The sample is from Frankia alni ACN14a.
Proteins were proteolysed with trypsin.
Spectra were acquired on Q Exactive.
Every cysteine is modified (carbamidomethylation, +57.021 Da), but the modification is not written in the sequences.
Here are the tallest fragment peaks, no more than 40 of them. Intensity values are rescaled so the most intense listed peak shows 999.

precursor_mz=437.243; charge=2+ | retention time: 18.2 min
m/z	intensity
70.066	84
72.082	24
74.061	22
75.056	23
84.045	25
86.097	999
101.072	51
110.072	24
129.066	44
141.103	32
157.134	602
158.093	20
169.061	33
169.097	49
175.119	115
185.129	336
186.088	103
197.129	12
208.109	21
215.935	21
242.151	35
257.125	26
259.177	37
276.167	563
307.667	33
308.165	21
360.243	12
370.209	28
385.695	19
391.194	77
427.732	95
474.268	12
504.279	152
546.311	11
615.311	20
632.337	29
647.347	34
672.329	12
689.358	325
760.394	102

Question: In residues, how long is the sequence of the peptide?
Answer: Number of residues: 8.

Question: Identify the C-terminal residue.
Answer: That is arginine (R).

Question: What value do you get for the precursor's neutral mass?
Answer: First m/z − 1.00728, then × 2: 872.471 Da.

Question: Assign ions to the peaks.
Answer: 175.119 -> y1 +R, 276.167 -> y2 +T, 391.194 -> y3 +D, 504.279 -> y4 +I, 632.337 -> y5 +Q, 689.358 -> y6 +G, 760.394 -> y7 +A, 185.129 -> b2 +LA, 242.151 -> b3 +G, 370.209 -> b4 +Q, 158.093 -> y1-17, 615.311 -> y5-17, 307.667 -> y5-18^2, 672.329 -> y6-17, 157.134 -> a2, 129.066 -> int AG, 186.088 -> int GQ, 257.125 -> int AGQ, 74.061 -> imm. T, 84.045 -> imm. Q-17, 86.097 -> imm. L/I, 101.072 -> imm. Q

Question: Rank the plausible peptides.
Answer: LAGQIDTR (high)